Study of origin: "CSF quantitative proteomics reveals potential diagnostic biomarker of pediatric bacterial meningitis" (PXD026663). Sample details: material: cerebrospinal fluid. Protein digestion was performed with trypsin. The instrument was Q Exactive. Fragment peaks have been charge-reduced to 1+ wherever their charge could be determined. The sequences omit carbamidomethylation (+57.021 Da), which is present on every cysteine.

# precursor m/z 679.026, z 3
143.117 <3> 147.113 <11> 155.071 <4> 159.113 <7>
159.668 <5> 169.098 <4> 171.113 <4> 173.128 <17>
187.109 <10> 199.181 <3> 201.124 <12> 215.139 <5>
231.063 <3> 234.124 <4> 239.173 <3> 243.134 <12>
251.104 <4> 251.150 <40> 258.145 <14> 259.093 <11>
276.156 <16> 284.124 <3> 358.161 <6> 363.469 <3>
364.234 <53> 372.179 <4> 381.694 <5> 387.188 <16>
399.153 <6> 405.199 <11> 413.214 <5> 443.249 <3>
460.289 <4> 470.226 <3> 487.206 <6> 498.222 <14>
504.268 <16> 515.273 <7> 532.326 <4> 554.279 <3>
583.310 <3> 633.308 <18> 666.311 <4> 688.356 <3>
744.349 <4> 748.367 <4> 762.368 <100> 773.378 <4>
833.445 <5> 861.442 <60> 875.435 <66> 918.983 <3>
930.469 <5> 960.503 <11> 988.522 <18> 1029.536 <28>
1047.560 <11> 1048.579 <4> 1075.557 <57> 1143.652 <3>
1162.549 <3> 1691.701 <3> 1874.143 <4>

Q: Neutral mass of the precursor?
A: Neutral mass = 3 × (m/z − 1.00728) = 2034.056 Da.

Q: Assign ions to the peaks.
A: 147.113: y1; 159.113: VS-CO internal; 169.098: PA internal; 173.128: SI-CO internal; 187.109: VS internal; 201.124: SI internal; 215.139: IE-CO internal; 231.063: DD internal; 243.134: IE internal; 251.150: b2; 258.145: y2-H2O; 259.093: EE internal; 276.156: y2; 284.124: PAD internal; 358.161: EEV internal; 364.234: b3; 372.179: IEE internal; 381.694: b7²⁺; 387.188: y3-H2O; 399.153: PADD internal; 405.199: y3; 443.249: SIIE internal; 487.206: EEVE internal; 498.222: PADDV internal; 504.268: y4; 515.273: b10-H2O²⁺; 532.326: b5; 633.308: y5; 744.349: y6-H2O; 762.368: b7; 861.442: b8; 875.435: y7; 988.522: y8; 1029.536: b10-H2O; 1047.560: b10; 1075.557: y9

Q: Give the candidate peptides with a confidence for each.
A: LHLPADDVVSIIEEVEEK - secure

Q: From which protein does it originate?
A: Neurosecretory protein VGF (VGF, O15240), residues 462 to 479.

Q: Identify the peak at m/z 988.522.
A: The peak at m/z 988.522 is y8: the last 8 residues (IIEEVEEK), charge 1+.

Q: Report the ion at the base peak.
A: The peak at m/z 762.368 is assigned to b7, which represents the first 7 residues (LHLPADD), charge 1+.

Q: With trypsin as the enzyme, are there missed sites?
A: No site was missed.